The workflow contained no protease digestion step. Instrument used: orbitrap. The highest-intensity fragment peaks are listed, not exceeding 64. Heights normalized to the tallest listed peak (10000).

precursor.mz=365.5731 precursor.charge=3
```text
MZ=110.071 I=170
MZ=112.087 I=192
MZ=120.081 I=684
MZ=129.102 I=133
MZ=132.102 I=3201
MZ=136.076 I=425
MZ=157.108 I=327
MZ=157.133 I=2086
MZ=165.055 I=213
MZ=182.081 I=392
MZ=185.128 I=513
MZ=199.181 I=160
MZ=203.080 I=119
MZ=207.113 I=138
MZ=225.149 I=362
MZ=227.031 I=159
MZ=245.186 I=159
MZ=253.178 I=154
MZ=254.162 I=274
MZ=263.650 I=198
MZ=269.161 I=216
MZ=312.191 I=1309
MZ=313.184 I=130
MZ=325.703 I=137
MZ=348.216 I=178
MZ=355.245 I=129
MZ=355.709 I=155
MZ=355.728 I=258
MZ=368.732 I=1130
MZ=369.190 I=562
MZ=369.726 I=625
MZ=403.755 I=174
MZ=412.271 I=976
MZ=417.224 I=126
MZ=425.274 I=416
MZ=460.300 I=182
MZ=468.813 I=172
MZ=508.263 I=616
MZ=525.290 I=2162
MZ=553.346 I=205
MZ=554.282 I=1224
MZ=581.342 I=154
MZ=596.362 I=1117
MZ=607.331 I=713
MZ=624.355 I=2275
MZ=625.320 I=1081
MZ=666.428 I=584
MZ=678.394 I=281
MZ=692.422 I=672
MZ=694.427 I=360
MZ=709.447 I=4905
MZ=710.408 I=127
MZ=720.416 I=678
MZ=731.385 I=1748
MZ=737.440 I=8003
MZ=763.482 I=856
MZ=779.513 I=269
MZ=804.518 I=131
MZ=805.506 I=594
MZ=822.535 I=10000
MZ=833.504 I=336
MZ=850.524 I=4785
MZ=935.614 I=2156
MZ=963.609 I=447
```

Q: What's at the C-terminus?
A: Leucine or isoleucine [L/I].

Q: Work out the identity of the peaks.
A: 132.102 y1 +L, 245.186 y2 +I, 254.162 b2 +RP, 369.190 b3 +D, 525.290 b4 +R, 624.355 b5 +V, 737.440 b6 +L, 850.524 b7 +L, 963.609 b8 +I, 412.271 y7-H2O²⁺, 508.263 b4-NH3, 607.331 b5-NH3, 720.416 b6-NH3, 833.504 b7-NH3, 596.362 a5, 709.447 a6, 822.535 a7, 935.614 a8, 581.342 int. PDRVL, 694.427 int. PDRVLL, 112.087 imm. R-NH3

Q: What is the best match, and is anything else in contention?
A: RPDRVLLIL (99%)

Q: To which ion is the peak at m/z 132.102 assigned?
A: It is y1 at m/z 132.102: the last residue (L), charge 1+.

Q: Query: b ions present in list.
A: b2, b3, b4, b5, b6, b7 and b8.

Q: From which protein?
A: MHC class II transactivator (CIITA, P33076), residues 490 to 498.